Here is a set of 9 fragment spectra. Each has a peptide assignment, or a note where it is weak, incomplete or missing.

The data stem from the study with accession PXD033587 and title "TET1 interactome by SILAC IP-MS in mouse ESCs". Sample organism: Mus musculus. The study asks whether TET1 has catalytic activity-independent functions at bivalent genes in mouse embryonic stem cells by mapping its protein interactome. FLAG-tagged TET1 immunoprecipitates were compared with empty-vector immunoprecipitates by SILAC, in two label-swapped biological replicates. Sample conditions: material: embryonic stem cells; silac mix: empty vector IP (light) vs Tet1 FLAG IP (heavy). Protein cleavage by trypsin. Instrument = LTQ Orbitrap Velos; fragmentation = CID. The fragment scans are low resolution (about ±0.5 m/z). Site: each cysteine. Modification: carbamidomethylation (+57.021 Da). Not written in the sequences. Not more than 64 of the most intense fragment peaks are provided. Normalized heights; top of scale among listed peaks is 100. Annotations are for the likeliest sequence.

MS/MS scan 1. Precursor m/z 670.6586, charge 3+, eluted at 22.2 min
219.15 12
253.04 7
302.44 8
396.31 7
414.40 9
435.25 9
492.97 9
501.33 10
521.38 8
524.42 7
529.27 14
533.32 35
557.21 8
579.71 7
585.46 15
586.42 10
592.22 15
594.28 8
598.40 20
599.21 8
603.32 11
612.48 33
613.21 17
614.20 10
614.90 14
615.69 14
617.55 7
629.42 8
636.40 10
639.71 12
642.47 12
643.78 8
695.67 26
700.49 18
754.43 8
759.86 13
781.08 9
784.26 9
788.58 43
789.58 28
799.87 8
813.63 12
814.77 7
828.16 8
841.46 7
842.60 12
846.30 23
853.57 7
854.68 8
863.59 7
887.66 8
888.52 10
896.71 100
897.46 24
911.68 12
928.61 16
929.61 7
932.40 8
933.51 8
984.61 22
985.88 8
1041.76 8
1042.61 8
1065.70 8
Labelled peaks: none made
Top hit: no peptide assigned

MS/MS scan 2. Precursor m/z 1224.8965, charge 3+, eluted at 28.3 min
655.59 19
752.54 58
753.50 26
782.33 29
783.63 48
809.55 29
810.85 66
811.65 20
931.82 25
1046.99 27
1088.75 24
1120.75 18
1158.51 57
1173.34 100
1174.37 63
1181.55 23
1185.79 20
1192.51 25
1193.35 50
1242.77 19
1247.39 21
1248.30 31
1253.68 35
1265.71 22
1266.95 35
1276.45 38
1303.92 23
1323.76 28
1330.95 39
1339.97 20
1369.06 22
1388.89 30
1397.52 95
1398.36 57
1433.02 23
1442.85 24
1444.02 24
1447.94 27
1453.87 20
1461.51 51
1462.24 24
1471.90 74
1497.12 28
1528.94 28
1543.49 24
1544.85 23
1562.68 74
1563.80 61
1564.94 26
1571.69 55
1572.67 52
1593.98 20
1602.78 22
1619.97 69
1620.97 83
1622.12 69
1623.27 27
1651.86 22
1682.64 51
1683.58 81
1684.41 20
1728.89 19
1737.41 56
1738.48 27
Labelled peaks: none made
Top hit: unknown

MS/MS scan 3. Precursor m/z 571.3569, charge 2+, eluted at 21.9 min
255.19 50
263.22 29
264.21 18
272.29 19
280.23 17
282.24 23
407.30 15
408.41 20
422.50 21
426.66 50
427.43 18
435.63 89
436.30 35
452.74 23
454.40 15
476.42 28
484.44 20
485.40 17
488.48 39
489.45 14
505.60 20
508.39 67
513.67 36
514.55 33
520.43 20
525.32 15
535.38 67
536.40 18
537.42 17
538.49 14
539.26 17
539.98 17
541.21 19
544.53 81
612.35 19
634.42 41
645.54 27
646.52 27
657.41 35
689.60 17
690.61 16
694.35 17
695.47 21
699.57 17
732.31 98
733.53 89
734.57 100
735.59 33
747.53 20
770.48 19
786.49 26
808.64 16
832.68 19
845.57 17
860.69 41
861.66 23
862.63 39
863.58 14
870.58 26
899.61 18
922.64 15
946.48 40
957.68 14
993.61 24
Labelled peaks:
ion	m/z
b2-NH3	263.22
b2	280.23
y2	282.24
b3	408.41
y4	508.39
b5	634.42
y6	734.57
y6 iso1	735.59
b6	747.53
a7	832.68
y7-NH3	845.57
b7	860.69
b7 iso1	861.66
y7	862.63
y7 iso1	863.58
b8	957.68
Top hit: IR(+10)QPEILPR(+10) (99%)
Elemental formula: C38[13C]12H88N8[15N]8O13 | Calculated mass: 1140.6882 Da | Matched intensity: 27% | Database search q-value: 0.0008 | Order taken from the database: I1-R2, P4-E5

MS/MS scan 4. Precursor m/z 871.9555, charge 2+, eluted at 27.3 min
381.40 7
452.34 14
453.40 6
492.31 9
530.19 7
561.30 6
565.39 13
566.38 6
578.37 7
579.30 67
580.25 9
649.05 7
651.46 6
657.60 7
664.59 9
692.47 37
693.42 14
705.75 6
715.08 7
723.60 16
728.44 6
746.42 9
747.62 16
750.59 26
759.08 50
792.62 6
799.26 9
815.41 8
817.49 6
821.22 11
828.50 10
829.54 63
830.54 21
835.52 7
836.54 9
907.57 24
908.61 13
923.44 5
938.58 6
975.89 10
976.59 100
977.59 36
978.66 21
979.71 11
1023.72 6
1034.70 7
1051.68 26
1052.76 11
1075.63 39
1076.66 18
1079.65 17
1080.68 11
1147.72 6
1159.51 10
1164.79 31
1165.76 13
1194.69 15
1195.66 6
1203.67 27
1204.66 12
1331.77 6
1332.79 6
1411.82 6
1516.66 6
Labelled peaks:
ion	m/z
y3	492.31
y4-H2O	561.30
y4	579.30
y4 iso1	580.25
b6-NH3	651.46
y10-H2O^2+	657.60
y5	692.47
y5 iso1	693.42
y11^2+	723.60
y12^2+	759.08
y6	829.54
y6 iso1	830.54
y7	976.59
y7 iso1	977.59
a9	1023.72
b9-NH3	1034.70
b9	1051.68
b9 iso1	1052.76
y8	1075.63
y8 iso1	1076.66
b10-NH3	1147.72
b10	1164.79
b10 iso1	1165.76
y9	1203.67
y9 iso1	1204.66
y10	1331.77
y10 iso1	1332.79
b12	1411.82
Top hit: LLANQQVFHISCFR(+10) (99%)
Elemental formula: C72[13C]6H121N19[15N]4O20S | Calculated mass: 1741.8962 Da | Matched intensity: 64% | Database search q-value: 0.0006 | Order taken from the database: F13-R14

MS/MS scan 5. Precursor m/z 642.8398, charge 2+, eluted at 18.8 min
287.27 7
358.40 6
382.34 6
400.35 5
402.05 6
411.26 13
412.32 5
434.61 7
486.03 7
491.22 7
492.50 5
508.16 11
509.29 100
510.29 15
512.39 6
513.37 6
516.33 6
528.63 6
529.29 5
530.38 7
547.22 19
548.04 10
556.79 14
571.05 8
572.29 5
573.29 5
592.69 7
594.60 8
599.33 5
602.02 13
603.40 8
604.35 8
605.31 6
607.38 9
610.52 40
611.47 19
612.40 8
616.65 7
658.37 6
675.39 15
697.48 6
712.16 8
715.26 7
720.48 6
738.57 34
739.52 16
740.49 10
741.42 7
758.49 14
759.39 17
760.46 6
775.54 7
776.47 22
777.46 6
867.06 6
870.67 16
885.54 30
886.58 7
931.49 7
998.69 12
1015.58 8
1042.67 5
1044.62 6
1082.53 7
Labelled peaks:
ion	m/z
b3	287.27
b4-H2O	382.34
b4	400.35
y4	509.29
y4 iso1	510.29
b5-H2O	529.29
b5-NH3	530.38
b5	547.22
y9^2+	556.79
y10^2+	607.38
y5	610.52
y5 iso1	611.47
b6-NH3	658.37
b6	675.39
y6-H2O	720.48
y6	738.57
y6 iso1	739.52
b7-H2O	758.49
b7-NH3	759.39
b7-NH3 iso1	760.46
b7	776.47
b7 iso1	777.46
y7	885.54
y7 iso1	886.58
y8	998.69
b10-H2O	1082.53
Top hit: ATNLM(ox)QTPQVR(+10) (99%)
Elemental formula: C46[13C]6H91N13[15N]4O18S | Calculated mass: 1283.6531 Da | Matched intensity: 61% | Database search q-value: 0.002 | Order taken from the database: P8-R11

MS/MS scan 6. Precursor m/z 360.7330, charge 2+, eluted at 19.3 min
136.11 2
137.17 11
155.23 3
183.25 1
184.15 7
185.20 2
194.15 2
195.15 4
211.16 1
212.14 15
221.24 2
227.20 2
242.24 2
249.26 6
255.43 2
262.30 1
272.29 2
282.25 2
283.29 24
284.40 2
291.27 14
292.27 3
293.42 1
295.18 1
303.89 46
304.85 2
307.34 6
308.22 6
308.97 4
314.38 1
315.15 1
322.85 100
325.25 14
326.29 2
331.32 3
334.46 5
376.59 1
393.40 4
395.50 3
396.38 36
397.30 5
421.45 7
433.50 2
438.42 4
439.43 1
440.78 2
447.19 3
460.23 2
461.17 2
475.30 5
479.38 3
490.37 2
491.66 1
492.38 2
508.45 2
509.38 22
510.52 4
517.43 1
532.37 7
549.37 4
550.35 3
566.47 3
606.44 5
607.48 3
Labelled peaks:
ion	m/z
y1-H2O	137.17
y1	155.23
a2	184.15
b2 or y2	212.14
y3	283.29
y6^2+	303.89
b3-NH3	308.22
b3	325.25
y4	396.38
y4 iso1	397.30
b4	438.42
b4 iso1	439.43
y5 or b5	509.38
b6-NH3	549.37
b6	566.47
y6	606.44
y6 iso1	607.48
Top hit: NPLIAGK(+8) (99%)
Elemental formula: C26[13C]6H57N7[15N]2O9 | Calculated mass: 719.4421 Da | Matched intensity: 47% | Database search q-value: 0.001 | Order taken from the database: P2-L3, A5-G6

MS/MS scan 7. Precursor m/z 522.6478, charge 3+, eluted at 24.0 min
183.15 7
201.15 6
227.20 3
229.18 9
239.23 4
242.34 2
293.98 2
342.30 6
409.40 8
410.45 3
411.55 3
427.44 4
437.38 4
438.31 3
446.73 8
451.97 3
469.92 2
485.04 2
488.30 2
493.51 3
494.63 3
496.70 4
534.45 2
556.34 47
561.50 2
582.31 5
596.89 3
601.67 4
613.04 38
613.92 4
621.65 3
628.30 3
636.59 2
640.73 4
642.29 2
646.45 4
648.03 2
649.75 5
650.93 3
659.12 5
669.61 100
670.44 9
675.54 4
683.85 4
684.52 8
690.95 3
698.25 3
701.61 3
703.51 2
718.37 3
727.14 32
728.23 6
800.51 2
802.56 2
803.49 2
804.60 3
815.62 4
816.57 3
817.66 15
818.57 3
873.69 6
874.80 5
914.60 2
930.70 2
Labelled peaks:
ion	m/z
a2	201.15
b2	229.18
b3	342.30
y11^3+	446.73
y4	534.45
b5 or y9^2+	556.34
y10^2+	613.04
y11^2+	669.61
y12^2+	727.14
y7	873.69
Top hit: LDLITHPLENVR(+10)K(+8) (99%)
Elemental formula: C57[13C]12H118N14[15N]6O20 | Calculated mass: 1564.9056 Da | Matched intensity: 56% | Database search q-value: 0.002 | Order taken from the database: I4-H6, P7-E9, N10-K13

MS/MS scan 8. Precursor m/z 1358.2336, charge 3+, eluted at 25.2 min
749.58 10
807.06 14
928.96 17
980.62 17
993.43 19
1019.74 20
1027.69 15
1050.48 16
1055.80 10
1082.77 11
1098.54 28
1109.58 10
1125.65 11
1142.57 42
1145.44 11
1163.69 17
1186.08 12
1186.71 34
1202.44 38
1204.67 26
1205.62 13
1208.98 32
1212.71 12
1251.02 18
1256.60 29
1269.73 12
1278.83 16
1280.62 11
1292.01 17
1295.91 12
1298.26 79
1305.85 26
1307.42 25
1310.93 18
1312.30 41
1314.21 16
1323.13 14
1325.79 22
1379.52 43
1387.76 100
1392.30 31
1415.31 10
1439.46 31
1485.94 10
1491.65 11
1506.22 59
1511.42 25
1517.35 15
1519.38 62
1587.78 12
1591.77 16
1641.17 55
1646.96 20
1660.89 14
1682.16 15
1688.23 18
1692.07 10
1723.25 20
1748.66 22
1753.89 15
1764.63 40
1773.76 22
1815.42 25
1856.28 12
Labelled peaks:
ion	m/z
b23^2+ or b12	1186.71
b25-H2O^2+	1269.73
b25^2+	1278.83
y11-H2O	1280.62
y11	1298.26
b26^2+	1314.21
b27^2+	1387.76
b29^2+	1511.42
y14	1587.78
b17	1773.76
y34^2+	1815.42
Top hit: SEPEQTGADAAEDEEVDVTSVDPIAAFCSSDEELEDSK isolated at M+1 (55%)

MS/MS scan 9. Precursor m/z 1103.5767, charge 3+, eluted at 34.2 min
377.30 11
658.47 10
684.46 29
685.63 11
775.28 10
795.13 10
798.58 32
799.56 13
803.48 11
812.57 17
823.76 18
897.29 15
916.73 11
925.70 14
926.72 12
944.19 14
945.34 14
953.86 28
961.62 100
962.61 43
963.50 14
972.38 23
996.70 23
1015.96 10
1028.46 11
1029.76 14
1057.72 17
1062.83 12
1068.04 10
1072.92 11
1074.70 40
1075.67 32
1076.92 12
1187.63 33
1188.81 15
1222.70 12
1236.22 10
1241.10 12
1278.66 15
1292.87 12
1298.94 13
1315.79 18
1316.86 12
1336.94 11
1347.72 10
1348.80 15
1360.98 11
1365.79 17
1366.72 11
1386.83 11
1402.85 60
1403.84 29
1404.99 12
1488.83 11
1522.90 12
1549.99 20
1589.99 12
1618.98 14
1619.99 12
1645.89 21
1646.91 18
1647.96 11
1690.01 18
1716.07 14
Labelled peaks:
ion	m/z
y6-NH3	658.47
y7	812.57
y8	925.70
y9	996.70
y30^3+	1028.46
y20^2+	1072.92
y11	1222.70
b13	1278.66
b14-H2O	1347.72
b14-NH3	1348.80
b14	1365.79
b14 iso1	1366.72
b29^2+	1488.83
y15	1618.98
y15 iso1	1619.99
Top hit: LLGTQHGEGNSALSPLN(deam)PGELLIALHNIDSVK (20%); LLGTQHGEGNSALSPLNPGELLIALHN(deam)IDSVK (10%); LLGTQHGEGNSALSPLNPGELLIALHNIDSVK isolated at M+1 (5%)